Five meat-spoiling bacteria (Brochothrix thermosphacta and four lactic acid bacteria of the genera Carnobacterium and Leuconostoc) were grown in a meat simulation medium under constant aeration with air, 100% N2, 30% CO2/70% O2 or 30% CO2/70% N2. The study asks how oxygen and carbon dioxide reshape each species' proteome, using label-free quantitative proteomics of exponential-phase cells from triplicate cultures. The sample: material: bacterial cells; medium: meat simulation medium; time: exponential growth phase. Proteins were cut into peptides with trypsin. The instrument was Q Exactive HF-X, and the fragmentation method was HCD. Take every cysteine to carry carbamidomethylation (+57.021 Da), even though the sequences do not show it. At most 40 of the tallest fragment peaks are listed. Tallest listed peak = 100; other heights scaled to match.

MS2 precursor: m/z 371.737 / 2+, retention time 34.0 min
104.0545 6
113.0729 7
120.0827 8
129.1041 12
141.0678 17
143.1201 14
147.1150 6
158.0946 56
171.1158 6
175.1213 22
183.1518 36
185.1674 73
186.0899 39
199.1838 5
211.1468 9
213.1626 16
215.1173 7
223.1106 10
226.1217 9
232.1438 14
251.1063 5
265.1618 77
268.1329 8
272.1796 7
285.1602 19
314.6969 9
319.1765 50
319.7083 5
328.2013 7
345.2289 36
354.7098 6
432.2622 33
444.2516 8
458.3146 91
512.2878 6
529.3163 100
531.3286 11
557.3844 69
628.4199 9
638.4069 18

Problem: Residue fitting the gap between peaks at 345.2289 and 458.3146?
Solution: The match is leucine or isoleucine (L/I): gap 113.0857, residue mass 113.0841.

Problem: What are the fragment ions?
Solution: 175.12 [y1], 232.14 [y2], 345.23 [y3], 458.31 [y4], 557.38 [y5], 628.42 [y6], 186.09 [b2], 285.16 [b3], 215.12 [y2-NH3], 328.20 [y3-NH3], 268.13 [b3-NH3], 158.09 [a2], 143.12 [int(AV-CO)], 171.12 [int(AV)], 185.17 [int(VI-CO)], 213.16 [int(VI)]

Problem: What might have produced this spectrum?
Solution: NAVIIGR
Assignment confidence: 99%
Competing matches: none

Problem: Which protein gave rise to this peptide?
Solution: Bifunctional protein FolD (folD, A0A2R8A1L9, Carnobacterium divergens), residues 160 to 166 (shared; other genes: 1).

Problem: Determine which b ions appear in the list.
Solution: b2 and b3.

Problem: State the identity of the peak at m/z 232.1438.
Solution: That's y2 at m/z 232.1438, in other words the last 2 residues (GR), charge 1+.

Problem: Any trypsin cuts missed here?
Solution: None.